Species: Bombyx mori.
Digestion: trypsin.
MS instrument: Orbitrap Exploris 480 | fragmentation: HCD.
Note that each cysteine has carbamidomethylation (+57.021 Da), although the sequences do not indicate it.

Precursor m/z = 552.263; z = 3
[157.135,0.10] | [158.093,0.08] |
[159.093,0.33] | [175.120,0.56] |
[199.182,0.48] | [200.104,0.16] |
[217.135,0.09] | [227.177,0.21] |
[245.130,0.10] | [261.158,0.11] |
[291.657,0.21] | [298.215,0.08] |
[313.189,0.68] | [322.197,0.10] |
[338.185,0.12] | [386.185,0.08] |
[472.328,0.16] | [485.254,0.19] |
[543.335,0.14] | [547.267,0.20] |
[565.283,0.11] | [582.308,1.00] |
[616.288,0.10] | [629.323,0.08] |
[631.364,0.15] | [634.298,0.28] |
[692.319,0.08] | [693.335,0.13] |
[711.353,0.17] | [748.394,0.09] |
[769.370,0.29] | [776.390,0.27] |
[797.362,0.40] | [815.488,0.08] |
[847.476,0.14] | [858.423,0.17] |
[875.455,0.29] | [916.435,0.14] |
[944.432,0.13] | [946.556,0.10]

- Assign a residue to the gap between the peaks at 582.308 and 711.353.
  A gap of 129.045 fits glutamate (E), residue mass 129.043.

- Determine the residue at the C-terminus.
  Arginine, written R.

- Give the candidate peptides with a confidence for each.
  QRFDSYFEPFYR 99%

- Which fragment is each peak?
  y4 at 582.308 | y1 at 175.120 | b6 at 797.362 | a6 at 769.370 | b5 at 634.298 | y4^2 at 291.657 | b4 at 547.267 | y3 at 485.254 | y5 at 711.353 | y6 at 858.423 | a7 at 916.435 | y5-18 at 693.335 | b7 at 944.432 | y2 at 338.185 | y4-17 at 565.283 | internal PF at 245.130 | b5-18 at 616.288 | internal PF-28 at 217.135 | y1-17 at 158.093

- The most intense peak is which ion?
  Ion: y4. m/z: 582.308. Corresponds to the last 4 residues (PFYR), charge 1+.